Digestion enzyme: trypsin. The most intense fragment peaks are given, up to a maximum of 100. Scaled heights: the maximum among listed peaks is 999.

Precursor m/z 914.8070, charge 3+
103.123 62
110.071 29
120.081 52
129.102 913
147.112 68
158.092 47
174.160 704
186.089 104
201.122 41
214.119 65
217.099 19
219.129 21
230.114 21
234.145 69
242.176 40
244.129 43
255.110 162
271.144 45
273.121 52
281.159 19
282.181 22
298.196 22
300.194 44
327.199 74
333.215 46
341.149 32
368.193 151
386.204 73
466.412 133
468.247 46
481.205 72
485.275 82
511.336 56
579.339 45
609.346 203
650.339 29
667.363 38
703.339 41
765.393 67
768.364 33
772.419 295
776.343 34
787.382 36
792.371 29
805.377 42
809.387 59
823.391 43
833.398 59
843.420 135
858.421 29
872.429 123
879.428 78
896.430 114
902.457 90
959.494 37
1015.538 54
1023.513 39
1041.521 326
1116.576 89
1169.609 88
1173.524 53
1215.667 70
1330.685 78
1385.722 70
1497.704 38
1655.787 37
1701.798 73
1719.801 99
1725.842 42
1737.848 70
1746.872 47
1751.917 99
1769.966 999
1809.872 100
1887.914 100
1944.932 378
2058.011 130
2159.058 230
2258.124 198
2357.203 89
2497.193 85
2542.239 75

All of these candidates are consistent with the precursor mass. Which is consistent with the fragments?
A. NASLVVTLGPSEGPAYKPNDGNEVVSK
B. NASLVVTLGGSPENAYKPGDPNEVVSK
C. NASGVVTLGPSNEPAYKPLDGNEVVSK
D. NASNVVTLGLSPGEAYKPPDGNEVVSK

NASLVVTLGGSPENAYKPGDPNEVVSK, listed as B. Matched ions (b and y): 13 for A, 17 for B, 6 for C and 7 for D.

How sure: high, 99%
Interpreted peaks: 129.102: y1-18 | 147.112: y1 | 158.092: a2 | 186.089: b2 | 234.145: y2 | 255.110: b3-18 | 273.121: b3 | 282.181: internal-SLV-18 | 300.194: internal-SLV | 333.215: y3 | 368.193: b4-18 | 386.204: b4 | 468.247: b5-17 | 481.205: internal-PGDPN | 485.275: b5 | 703.339: internal-PENAYK | 772.419: y7 | 872.429: y16(2+) | 1023.513: y10-18 | 1041.521: y10 | 1169.609: y11 | 1385.722: y13-18 | 1725.842: y16-18 | 1887.914: y18 | 1944.932: y19 | 2058.011: y20 | 2159.058: y21 | 2258.124: y22 | 2357.203: y23